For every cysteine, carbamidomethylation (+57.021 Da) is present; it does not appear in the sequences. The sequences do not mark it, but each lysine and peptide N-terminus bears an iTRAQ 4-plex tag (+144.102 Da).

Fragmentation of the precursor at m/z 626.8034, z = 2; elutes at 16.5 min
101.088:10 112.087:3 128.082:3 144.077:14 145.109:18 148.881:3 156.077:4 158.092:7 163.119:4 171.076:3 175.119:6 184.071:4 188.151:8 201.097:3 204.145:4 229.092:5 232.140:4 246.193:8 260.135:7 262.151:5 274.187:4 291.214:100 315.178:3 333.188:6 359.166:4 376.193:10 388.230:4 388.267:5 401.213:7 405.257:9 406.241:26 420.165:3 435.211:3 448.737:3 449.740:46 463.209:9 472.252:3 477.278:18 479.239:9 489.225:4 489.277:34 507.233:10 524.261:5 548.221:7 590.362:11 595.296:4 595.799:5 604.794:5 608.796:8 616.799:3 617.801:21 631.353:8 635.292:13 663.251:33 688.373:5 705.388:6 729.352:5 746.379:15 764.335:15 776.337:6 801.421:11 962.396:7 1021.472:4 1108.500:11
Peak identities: 145.11: whole tag | 232.14: a1 | 260.14: b1 | 274.19: y1-NH3 | 291.21: y1 | 388.23: y2-H2O | 406.24: y2 | 420.17: b2 | 477.28: y3 | 548.22: b3 | 590.36: y4 | 617.80: precursor-H2O++ | 663.25: b4 | 705.39: y5 | 776.34: b5 | 962.40: b7
Sequence: DCQDIAN[+0.9840]K
Probability correct: 0.99
Mods: deamidation on N7
Formula: C45[13C]6H85N13[15N]2O19S
Theoretical neutral mass: 1251.6009 Da
Error: -6.9 ppm
Explained intensity: 42%
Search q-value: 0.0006
From protein: Fibrinogen gamma chain (FGG, P02679)
Position in protein: 178-185
Species: Homo sapiens
Measured neutral mass: 1251.592 Da
Order not fixed by the main ion series: none

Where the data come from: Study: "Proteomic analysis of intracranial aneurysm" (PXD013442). The sample was obtained from Homo sapiens. The sample: material: brain vessel tissue; groups in itraq mix: control and three intracranial aneurysm subgroups (pooled). Protease: trypsin. Instrument: LTQ Orbitrap, HCD.